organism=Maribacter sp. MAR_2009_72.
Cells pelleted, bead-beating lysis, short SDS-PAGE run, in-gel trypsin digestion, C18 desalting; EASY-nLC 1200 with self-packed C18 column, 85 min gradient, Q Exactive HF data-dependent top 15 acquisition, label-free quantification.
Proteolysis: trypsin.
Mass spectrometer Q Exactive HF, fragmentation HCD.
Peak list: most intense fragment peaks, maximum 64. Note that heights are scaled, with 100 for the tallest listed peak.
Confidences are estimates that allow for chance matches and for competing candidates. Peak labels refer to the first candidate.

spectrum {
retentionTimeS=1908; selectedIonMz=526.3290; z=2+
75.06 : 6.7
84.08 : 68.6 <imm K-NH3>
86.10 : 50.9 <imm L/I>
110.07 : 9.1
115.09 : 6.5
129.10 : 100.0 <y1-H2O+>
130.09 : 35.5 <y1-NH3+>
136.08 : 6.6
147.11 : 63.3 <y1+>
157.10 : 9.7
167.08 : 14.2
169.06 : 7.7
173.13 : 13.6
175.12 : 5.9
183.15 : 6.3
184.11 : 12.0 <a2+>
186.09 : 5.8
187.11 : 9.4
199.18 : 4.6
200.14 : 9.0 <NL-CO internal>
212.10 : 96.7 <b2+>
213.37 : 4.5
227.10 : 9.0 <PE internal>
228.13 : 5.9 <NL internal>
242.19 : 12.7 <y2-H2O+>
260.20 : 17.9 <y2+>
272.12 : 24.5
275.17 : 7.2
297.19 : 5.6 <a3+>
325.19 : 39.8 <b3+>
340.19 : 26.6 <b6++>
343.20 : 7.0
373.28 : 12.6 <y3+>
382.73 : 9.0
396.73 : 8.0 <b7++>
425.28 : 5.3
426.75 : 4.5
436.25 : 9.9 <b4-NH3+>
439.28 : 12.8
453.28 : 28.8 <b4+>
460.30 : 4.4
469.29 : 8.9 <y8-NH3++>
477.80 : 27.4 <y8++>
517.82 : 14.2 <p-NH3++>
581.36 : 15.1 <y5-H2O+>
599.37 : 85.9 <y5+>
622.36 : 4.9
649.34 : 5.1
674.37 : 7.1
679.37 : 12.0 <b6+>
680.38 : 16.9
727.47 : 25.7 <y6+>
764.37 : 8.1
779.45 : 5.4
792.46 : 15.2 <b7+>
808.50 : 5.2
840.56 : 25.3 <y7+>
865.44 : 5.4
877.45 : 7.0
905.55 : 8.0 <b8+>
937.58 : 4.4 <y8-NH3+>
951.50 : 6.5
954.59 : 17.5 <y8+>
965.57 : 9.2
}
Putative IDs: {"PNLKPELLK": "99%"}
PTMs: none | Elemental formula: C49H86N12O13 | Calculated monoisotopic mass: 1050.6437 Da | Intensity explained: 77% | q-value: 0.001 | Measured neutral mass: 1050.643 Da | Residues the ladder does not order: P5-E6